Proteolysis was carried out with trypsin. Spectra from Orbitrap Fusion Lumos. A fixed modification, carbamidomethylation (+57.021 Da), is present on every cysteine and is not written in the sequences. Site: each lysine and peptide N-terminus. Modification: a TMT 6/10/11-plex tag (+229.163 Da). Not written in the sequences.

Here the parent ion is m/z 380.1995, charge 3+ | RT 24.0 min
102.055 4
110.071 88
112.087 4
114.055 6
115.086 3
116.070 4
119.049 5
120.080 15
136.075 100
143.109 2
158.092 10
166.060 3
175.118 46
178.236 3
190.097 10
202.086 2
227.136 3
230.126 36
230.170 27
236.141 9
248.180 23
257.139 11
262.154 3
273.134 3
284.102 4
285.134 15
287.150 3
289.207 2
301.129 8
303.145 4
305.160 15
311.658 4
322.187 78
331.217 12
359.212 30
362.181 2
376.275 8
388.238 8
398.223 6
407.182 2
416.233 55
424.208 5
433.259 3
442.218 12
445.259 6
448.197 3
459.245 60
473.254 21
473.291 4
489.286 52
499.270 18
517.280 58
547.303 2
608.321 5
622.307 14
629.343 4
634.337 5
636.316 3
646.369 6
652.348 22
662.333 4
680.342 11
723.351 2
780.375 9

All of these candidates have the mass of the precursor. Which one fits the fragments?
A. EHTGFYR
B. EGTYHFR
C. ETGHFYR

Pick B, EGTYHFR.

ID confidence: very strong
Fragment assignments: 175.118 -> y(1), 322.187 -> y(2), 459.245 -> y(3), 230.126 -> y(3) 2+, 622.307 -> y(4), 311.658 -> y(4) 2+, 723.351 -> y(5), 362.181 -> y(5) 2+, 780.375 -> y(6), 359.212 -> b(1), 416.233 -> b(2), 517.280 -> b(3), 680.342 -> b(4), 158.092 -> y(1)-NH3, 305.160 -> y(2)-NH3, 442.218 -> y(3)-NH3, 303.145 -> y(4)-NH3 2+, 398.223 -> b(2)-H2O, 499.270 -> b(3)-H2O, 662.333 -> b(4)-H2O, 331.217 -> a(1), 388.238 -> a(2), 489.286 -> a(3), 652.348 -> a(4), 257.139 -> internal-HF-CO, 273.134 -> internal-YH-CO, 285.134 -> internal-HF, 301.129 -> internal-YH, 448.197 -> internal-YHF, 102.055 -> imm(E), 110.071 -> imm(H), 112.087 -> imm(R-NH3), 120.080 -> imm(F), 136.075 -> imm(Y), 230.170 -> cleaved tag